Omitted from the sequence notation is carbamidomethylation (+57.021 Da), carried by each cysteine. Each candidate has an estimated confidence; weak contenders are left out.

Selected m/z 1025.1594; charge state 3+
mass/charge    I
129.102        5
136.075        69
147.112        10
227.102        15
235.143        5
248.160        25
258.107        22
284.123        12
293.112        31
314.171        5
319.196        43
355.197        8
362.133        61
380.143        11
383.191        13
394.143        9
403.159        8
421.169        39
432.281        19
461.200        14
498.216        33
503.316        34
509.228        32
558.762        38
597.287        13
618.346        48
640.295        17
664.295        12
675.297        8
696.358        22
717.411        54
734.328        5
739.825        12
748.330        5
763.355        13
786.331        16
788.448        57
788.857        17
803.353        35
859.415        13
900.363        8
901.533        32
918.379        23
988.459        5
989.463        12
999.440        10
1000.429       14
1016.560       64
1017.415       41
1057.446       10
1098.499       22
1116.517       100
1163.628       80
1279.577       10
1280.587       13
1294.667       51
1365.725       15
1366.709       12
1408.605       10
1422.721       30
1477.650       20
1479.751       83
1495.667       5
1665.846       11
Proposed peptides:
1. QEYPEGVDVVYESVGGAMFDLAVDALATK (prob. 0.99)
Modifications: none
Molecular formula: C137H209N31O47S
Monoisotopic mass: 3072.4638 Da
Precursor mass error: -2.4 ppm
Matched intensity: 79%
Neutral mass: 3072.456 Da
Order taken from the database: Q1-E2, P4-V7, G16-A17
Marked peaks: y_1 at 147.11, y_2 at 248.16, y_3 at 319.20, y_4 at 432.28, y_5 at 503.32, y_6 at 618.35, y_7 at 717.41, y_8 at 788.45, y_9 at 901.53, y_10 at 1016.56, y_11 at 1163.63, y_12 at 1294.67, y_14 at 1422.72, y_15 at 1479.75, y_17 at 1665.85, b_2 at 258.11, b_3 at 421.17, b_7 at 803.35, b_8 at 918.38, b_10 at 1116.52, b_11 at 1279.58, b_13 at 1495.67, y_1-18 at 129.10, b_3-18 at 403.16, b_7-17 at 786.33, b_8-18 at 900.36, b_9-18 at 999.44, b_9-17 at 1000.43, b_10-18 at 1098.50, b_13-18 at 1477.65, internal PE at 227.10, internal PEG at 284.12, internal EY at 293.11, internal VDV at 314.17, internal YES-18 at 362.13, internal YES at 380.14, internal PEGV at 383.19, internal MFD at 394.14, internal PEGVD at 498.22, internal PEGVDV at 597.29, immonium Y at 136.08, b_11 isotope at 1280.59

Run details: Source organism: Homo sapiens. Proteolysis was carried out with trypsin. Fragmentation technique: HCD.